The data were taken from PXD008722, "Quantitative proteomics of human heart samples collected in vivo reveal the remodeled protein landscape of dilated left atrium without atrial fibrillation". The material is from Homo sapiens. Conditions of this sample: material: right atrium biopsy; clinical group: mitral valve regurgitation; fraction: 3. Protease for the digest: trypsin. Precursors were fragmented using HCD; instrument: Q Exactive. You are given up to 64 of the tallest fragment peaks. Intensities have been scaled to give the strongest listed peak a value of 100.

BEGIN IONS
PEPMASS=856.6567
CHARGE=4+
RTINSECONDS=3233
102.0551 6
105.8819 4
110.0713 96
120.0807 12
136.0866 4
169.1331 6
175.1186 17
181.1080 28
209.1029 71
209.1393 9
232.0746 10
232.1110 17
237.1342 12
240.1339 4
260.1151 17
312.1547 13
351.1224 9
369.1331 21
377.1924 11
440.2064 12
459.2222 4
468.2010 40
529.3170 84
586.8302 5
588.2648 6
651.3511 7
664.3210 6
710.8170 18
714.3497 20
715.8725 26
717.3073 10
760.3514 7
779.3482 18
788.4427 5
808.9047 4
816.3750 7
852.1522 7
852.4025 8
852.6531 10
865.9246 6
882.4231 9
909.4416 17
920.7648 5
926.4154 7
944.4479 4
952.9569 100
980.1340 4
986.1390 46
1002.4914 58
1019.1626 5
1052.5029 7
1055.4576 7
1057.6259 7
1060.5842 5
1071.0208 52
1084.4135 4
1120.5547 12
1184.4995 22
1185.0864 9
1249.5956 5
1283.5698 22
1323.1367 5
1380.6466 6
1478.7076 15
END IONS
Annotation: y1+ +R (175.1186), y7+ (788.4427), y9+ +IR (1057.6259), y9++ (529.3170), y10++ +D (586.8302), y11++ +E (651.3511), y12++ +E (715.8725), y14++ +AD (808.9047), y15++ +N (865.9246), y16++ +S (909.4416), y17++ +S (952.9569), y18++ +V (1002.4914), y19++ +H (1071.0208), y19+++ (714.3497), y20++ +V (1120.5547), y21++ +E (1185.0864), y22++ +E (1249.5956), y23++ +F (1323.1367), y23+++ (882.4231), y24++ +D (1380.6466), y24+++ (920.7648), y26++ +PV (1478.7076), y26+++ (986.1390), y27+++ +V (1019.1626), b2+ +HA (209.1029), b3+ +C[Carbamidomethyl] (369.1331), b4+ +V (468.2010), b6+ +PV (664.3210), b7+ +D (779.3482), b8+ +F (926.4154), b9+ +E (1055.4576), b10+ +E (1184.4995), b11+ +V (1283.5698), b12++ +H (710.8170), b13++ +V (760.3514), y17-NH3++ (944.4479), b3-H2O+ (351.1224), a2+ (181.1080), a4+ (440.2064), parent-H2O++++ (852.1522), parent-NH3++++ (852.4025), int. VH-CO (209.1393), int. AC[Carbamidomethyl] (232.0746), int. VH (237.1342), int. PVD (312.1547), int. PVDF (459.2222), int. PVDFE (588.2648), int. PVDFEE (717.3073), immonium E (102.0551), immonium H (110.0713), immonium F (120.0807), parent-NH3++++ isotope (852.6531)
Peptide candidates:
#1 HAC[Carbamidomethyl]VPVDFEEVHVSSNADEEDIRNAIMAIR: 0.99
Error: -0.2 ppm
Bonds covered: 20 of 29
Protein match: Isocitrate dehydrogenase [NAD] subunit gamma, mitochondrial (IDH3G, P51553)
Protein positions: 79-108
Neutral mass: 3422.598 Da
Stretches of unproven order: H1-A2, P5-V6, A17-D18, I22-R23, N24-I29